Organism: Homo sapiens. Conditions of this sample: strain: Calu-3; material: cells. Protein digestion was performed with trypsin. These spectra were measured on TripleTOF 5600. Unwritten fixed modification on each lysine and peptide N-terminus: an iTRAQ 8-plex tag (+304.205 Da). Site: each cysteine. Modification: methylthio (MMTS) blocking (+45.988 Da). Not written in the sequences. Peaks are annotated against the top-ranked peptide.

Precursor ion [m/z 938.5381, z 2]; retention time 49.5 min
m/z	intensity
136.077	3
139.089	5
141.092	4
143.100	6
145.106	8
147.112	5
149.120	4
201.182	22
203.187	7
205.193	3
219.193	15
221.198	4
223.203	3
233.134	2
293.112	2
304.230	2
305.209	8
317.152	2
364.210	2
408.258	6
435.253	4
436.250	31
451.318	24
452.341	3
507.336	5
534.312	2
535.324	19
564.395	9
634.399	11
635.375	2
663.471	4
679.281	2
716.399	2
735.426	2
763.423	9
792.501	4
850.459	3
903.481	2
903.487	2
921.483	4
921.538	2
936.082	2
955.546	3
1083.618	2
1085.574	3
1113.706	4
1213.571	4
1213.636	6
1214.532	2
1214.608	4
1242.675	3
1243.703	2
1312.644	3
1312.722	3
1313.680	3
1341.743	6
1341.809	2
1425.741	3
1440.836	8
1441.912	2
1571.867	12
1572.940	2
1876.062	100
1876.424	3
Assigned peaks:
immonium Y: 136.077
intact tag: 305.209
a1: 408.258
b1: 436.250
y1: 451.318
a2: 507.336
b2: 535.324
y2: 564.395
b3: 634.399
y3: 663.471
b4: 763.423
y4: 792.501
b5: 850.459
b6-H2O: 903.487
b6: 921.483
y8: 1242.675
b9: 1312.644
y9: 1341.743
b10: 1425.741
y10: 1440.836
p: 1876.062
Putative peptide: MVVESAYEVIK
Certainty: very strong
PTMs: only the fixed ones
Calculated mass: 1875.0637 Da
Intensity explained: 61%
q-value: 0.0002
Taxon: Homo sapiens